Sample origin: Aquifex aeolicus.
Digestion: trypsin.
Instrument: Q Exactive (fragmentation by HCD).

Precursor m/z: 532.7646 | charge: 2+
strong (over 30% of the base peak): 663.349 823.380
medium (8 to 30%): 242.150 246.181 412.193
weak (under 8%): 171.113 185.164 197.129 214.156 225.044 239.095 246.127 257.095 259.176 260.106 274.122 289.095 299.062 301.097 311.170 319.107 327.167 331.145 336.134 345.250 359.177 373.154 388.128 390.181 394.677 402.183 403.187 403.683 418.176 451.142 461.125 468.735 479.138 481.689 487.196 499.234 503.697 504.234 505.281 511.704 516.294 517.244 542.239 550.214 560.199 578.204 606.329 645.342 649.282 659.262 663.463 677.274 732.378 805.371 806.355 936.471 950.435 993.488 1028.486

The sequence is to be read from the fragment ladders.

Precursor neutral mass is 1063.515 Da (m/z 532.7646, charge state 2+).

The y series is read from the C-terminus and starts from water plus a proton (19.018):
y2 246.181: +227.163 = tentatively K + V, order unknown
y3 345.250: +99.069 = V
y4 505.281: +160.031 = C(+57.02)
y5 606.329: +101.048 = T
y6 663.349: +57.020 = G
y7 823.380: +160.031 = C(+57.02)
y8 936.471: +113.091 = L/I
y9 993.488: +57.017 = G
Subtracting the last y ion from MH+: 71.03 = A

Beginning at a proton (1.007), read the b ions from the N-terminus:
b 242.150: +241.143 = tentatively L/I + Q, order unknown
b 402.183: +160.033 = C(+57.02)

The steps fix AGLC[+57.0215]GTC[+57.0215]V[227.163], where a mass stands for residues that they leave open. I and L are not distinguished.

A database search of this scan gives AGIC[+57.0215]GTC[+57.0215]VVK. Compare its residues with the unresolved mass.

VK weighs 227.163, for the gap of 227.163.
Calculated mass 1063.515 Da; observed 1063.515 Da.

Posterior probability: 0.99
Explained peaks:
823.380 → y7
663.349 → y6
412.193 → y7^2
242.150 → b3
246.181 → y2
319.107 → C[+57.0215]GT internal
403.187 → y7-H2O^2
505.281 → y4
606.329 → y5
418.176 → GTC[+57.0215]V internal
805.371 → y7-H2O
806.355 → y7-NH3
936.471 → y8
993.488 → y9
468.735 → y8^2
171.113 → GI internal
274.122 → IC[+57.0215] internal
479.138 → C[+57.0215]GTC[+57.0215] internal
645.342 → y6-H2O
301.097 → C[+57.0215]GT-H2O internal
214.156 → a3
345.250 → y3
402.183 → b4
542.239 → b6-H2O
403.683 → y7-NH3^2
260.106 → C[+57.0215]V internal
331.145 → GIC[+57.0215] internal
246.127 → IC[+57.0215]-CO internal
359.177 → C[+57.0215]VV internal